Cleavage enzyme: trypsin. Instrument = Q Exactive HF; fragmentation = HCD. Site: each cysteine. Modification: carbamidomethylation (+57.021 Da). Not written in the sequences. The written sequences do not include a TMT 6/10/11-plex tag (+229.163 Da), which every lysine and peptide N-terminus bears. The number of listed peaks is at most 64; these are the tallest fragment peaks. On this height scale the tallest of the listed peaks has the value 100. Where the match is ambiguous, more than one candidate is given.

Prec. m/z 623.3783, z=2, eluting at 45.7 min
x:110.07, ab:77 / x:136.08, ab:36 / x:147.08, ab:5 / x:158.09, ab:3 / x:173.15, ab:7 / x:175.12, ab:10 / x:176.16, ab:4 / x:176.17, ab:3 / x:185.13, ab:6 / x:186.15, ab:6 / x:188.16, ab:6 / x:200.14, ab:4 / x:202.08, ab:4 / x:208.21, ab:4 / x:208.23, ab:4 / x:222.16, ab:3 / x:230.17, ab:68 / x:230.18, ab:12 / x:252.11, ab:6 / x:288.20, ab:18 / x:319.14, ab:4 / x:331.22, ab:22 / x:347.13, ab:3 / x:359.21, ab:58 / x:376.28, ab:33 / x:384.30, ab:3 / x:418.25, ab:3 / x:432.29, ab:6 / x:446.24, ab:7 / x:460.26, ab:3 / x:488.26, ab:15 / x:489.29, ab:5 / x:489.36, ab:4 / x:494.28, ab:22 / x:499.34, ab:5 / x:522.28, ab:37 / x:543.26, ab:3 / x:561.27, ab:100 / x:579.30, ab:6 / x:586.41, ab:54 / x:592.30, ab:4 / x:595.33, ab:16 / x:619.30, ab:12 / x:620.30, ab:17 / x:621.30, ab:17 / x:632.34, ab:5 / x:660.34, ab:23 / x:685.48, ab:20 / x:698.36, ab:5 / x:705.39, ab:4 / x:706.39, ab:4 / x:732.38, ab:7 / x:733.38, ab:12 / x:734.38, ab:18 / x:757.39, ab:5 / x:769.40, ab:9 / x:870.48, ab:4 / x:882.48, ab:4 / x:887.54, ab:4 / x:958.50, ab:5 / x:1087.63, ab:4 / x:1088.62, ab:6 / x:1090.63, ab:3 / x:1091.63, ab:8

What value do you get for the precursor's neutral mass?
1244.742 Da, which is the difference m/z − 1.00728 multiplied by 2.

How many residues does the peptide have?
Its length is 7 residues.

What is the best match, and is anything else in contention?
- ESDVPLK (99%)

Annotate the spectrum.
cleaved tag (230.17); a1 (331.22); b1 (359.21); y1 (376.28); a2 (418.25); b2 (446.24); y2 (489.36); b3-H2O (543.26); b3 (561.27); y3 (586.41); a4 (632.34); b4 (660.34); y4 (685.48); b5 (757.39); b6 (870.48); y6 (887.54)

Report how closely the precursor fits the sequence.
The theoretical value, m/z 623.3764, yields a relative error of +3.1 ppm.

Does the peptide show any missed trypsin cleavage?
None.